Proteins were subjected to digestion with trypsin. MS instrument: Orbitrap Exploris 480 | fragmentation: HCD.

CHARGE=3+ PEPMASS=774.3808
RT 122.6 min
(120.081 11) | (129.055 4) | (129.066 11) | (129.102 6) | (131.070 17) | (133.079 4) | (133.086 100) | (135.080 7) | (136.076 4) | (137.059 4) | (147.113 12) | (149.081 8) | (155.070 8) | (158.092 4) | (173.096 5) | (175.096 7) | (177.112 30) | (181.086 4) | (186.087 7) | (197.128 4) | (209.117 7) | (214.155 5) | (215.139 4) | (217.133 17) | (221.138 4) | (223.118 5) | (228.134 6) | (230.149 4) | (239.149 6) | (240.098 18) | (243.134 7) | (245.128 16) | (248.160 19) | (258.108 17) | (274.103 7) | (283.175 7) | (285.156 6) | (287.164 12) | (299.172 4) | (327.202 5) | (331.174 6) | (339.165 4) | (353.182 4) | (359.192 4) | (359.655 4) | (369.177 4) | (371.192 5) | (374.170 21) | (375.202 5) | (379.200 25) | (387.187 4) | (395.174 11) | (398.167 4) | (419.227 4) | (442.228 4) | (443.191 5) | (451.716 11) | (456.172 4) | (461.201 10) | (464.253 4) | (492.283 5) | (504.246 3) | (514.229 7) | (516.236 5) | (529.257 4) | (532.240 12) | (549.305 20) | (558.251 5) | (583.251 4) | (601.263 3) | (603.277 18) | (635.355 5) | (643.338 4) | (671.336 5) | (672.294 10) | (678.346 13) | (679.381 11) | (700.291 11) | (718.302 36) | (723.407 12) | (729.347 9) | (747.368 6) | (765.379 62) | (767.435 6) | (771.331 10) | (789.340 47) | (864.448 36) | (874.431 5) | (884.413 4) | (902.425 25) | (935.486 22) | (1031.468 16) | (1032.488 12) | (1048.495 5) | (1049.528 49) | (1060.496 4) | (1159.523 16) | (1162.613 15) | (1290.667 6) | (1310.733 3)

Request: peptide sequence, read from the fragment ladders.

The precursor m/z of 774.3808 at charge 3+ translates to a neutral mass of 2320.121 Da.

Stepping through the y ions from the C-terminus, beginning from water plus a proton (19.018):
y1 147.113: +128.095 = K
y2 248.160: +101.047 = T
y3 379.200: +131.040 = M
y4 492.283: +113.083 = L/I
y5 549.305: +57.022 = G
y6 678.346: +129.041 = E
y7 765.379: +87.033 = S
y8 864.448: +99.069 = V
y9 935.486: +71.038 = A
y10 1049.528: +114.042 = N
y11 1162.613: +113.085 = L/I
y12 1290.667: +128.054 = Q
Interval from the last y ion to the full peptide (MH+): 1030.46 = a gap, left open

We read the b series from the N-terminus, starting from a proton (1.007):
b2 245.128: +244.121 = a mass that would fit F + P, or L/I + M
b3 374.170: +129.042 = E
b4 461.201: +87.031 = S
b5 532.240: +71.039 = A
b6 603.277: +71.037 = A
b7 718.302: +115.025 = D
b8 789.340: +71.038 = A
b9 902.425: +113.085 = L/I
b10 1031.468: +129.043 = E
b11 1159.523: +128.055 = Q

These steps get as far as [gap 244.121]ESAADALEQLNAVSEGLMTK, leaving the gaps open. Read L as L or I.

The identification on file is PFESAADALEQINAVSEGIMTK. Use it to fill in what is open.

PF weighs 244.121, for the gap of 244.121.
Peptide mass: 2320.126 Da (calculated).

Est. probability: 0.99
Peak annotations:
147.113  y1 +K
248.160  y2 +T
379.200  y3 +M
492.283  y4 +I
549.305  y5 +G
678.346  y6 +E
765.379  y7 +S
864.448  y8 +V
935.486  y9 +A
1049.528  y10 +N
1162.613  y11 +I
1290.667  y12 +Q
245.128  b2 +PF
374.170  b3 +E
461.201  b4 +S
532.240  b5 +A
603.277  b6 +A
718.302  b7 +D
789.340  b8 +A
902.425  b9 +L
1031.468  b10 +E
1159.523  b11 +Q
129.102  y1-H2O
230.149  y2-H2O
747.368  y7-H2O
443.191  b4-H2O
514.229  b5-H2O
700.291  b7-H2O
771.331  b8-H2O
884.413  b9-H2O
217.133  a2
504.246  a5
874.431  a9
158.092  int(NA-CO)
186.087  int(NA)
215.139  int(LE-CO)
228.134  int(IN)
240.098  int(EQ-H2O)
243.134  int(LE)
258.108  int(EQ)
274.103  int(SEG)
285.156  int(NAV)
299.172  int(INA)
353.182  int(LEQ-H2O)
371.192  int(LEQ)
387.187  int(AVSE)
442.228  int(ALEQ)
120.081  immonium F